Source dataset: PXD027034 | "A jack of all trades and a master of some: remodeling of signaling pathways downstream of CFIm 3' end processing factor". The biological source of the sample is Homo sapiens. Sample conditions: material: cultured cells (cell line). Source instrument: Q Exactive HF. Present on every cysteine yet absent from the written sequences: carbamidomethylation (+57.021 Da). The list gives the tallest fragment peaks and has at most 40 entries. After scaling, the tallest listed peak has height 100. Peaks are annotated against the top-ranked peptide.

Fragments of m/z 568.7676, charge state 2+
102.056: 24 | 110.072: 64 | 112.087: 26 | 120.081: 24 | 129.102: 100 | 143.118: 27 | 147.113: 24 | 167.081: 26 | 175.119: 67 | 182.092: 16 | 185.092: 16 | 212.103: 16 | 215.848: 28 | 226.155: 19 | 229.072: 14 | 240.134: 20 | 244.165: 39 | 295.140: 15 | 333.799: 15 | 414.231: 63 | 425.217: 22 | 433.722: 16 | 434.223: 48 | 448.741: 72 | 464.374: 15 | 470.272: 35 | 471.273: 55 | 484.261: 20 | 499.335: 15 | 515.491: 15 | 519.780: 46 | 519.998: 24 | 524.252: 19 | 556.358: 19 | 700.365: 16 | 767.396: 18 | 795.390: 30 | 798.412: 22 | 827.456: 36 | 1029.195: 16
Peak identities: 147.113 = y_1+, 244.165 = y_2+, 827.456 = y_7+, 414.231 = y_7++, 129.102 = y_1-H2O+, 226.155 = y_2-H2O+, 448.741 = y_8-H3PO4++, 484.261 = y_9-H3PO4++, 524.252 = y_9-H2O++, 212.103 = b_3-H3PO4+, 795.390 = b_8-H3PO4+, 519.780 = parent-H3PO4++, 112.087 = imm R-NH3
Possible sequences:
1) AAS[Phospho]PGRCLPK (confidence 0.99)
PTMs: phosphorylation on S3
Chemical formula: C44H78N15O16PS
Calculated mass: 1135.5209 Da
Mass error: -0.2 ppm
Matched intensity: 43%
From protein: RNA-binding protein 26 (RBM26, Q5T8P6)
Protein positions: 793-802
Measured neutral mass: 1135.521 Da
Order taken from the database: A1-S3, P4-L8